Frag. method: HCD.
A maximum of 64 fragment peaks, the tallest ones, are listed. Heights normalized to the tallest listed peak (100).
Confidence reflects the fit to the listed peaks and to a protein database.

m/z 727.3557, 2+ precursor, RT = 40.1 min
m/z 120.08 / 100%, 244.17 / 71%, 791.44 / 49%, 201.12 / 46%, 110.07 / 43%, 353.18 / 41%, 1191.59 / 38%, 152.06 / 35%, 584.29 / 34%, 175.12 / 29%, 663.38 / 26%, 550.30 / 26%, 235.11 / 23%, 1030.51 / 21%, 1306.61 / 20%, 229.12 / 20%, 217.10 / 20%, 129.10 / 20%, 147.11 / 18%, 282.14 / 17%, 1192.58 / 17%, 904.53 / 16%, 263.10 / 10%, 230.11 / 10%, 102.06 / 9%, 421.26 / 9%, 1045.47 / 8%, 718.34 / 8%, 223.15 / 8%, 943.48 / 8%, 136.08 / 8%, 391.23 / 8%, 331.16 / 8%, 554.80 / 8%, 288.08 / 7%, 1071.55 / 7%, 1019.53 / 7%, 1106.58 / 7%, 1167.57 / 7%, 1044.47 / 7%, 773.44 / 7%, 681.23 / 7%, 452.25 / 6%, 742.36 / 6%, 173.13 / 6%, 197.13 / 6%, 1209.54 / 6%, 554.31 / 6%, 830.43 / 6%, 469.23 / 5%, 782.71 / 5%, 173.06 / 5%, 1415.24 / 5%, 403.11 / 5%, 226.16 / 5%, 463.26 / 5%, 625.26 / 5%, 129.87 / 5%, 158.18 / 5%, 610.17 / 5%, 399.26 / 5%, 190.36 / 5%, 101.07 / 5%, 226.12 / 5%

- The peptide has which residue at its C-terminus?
  Arginine, i.e. R.

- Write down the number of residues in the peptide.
  Residues: 12.

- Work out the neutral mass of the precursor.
  In daltons, 1452.697, from (m/z − 1.00728) × 2.

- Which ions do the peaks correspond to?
  y1 (175.12) | y3 (421.26) | y4 (550.30) | y5 (663.38) | y6 (791.44) | y7 (904.53) | y10 (1191.59) | y11 (1306.61) | b2 (263.10) | y6-H2O (773.44) | a2 (235.11) | p-H2O(2+) (718.34) | int DGD (288.08) | imm Q (101.07) | imm E (102.06) | imm F (120.08)

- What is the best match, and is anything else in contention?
  FDGDDIQLEFVR
Confidence: 90%
Not ruled out: none close

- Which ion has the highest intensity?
  Ion imm F is the peak at m/z 120.08: the immonium ion of phenylalanine.